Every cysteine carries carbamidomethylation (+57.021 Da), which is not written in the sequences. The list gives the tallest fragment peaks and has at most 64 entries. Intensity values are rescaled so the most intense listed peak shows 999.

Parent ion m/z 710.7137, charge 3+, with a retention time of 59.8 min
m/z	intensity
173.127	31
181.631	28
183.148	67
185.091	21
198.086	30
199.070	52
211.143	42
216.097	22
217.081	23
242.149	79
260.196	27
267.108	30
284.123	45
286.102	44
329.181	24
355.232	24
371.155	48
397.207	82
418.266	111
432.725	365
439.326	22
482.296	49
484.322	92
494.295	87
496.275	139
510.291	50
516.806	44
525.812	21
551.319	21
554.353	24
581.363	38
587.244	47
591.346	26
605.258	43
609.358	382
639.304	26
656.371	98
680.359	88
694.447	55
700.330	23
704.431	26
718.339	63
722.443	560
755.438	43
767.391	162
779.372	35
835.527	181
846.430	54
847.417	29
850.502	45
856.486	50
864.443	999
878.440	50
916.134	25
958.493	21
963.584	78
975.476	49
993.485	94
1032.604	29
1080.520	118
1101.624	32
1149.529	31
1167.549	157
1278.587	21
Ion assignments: 864.443 (y8); 722.443 (b7); 609.358 (b6); 432.725 (y8++); 835.527 (b8); 767.391 (y7); 1167.549 (y11); 496.275 (int. PADLV); 1080.520 (y10); 993.485 (y9); 680.359 (y6); 494.295 (y4); 397.207 (b4); 242.149 (int. LQ); 963.584 (b9); 183.148 (a2); 694.447 (a7); 846.430 (y8-H2O); 199.070 (int. SE-H2O); 510.291 (b5); 975.476 (y9-H2O); 482.296 (a5); 371.155 (int. EPSG); 284.123 (int. PAD); 605.258 (int. PSGESF); 211.143 (b2); 581.363 (a6); 1149.529 (y11-H2O); 198.086 (int. QS-H2O); 847.417 (y8-NH3); 1032.604 (b10-H2O); 260.196 (y2); 704.431 (b7-H2O); 639.304 (y12-H2O++); 591.346 (b6-H2O); 329.181 (int. LQS); 355.232 (int. LLQ); 217.081 (int. SE); 439.326 (int. LVLL); 216.097 (int. QS); 1278.587 (y12-NH3); 185.091 (int. PS)
Peptide matches: {"IPADLVLLQSSEPSGESFIK": 0.99}
PTMs: none
Elemental formula: C96H156N22O32
Mass error: -3.0 ppm
Explained intensity: 82%
Cleavages seen: 14 of 19
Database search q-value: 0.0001
Species: Saccharomyces cerevisiae
Observed mass: 2129.119 Da
Order taken from the database: I1-P2, A3-D4, G15-E16, S17-F18, I19-K20

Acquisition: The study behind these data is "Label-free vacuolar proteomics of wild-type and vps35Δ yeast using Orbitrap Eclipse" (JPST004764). Origin (species): Saccharomyces cerevisiae. Experimental condition: strain: BY4741; material: isolated vacuoles; genotype: vps35 deletion; time: stationary phase. Protein digestion was performed with trypsin. The measurements used Orbitrap Eclipse as the mass spectrometer and HCD for fragmentation.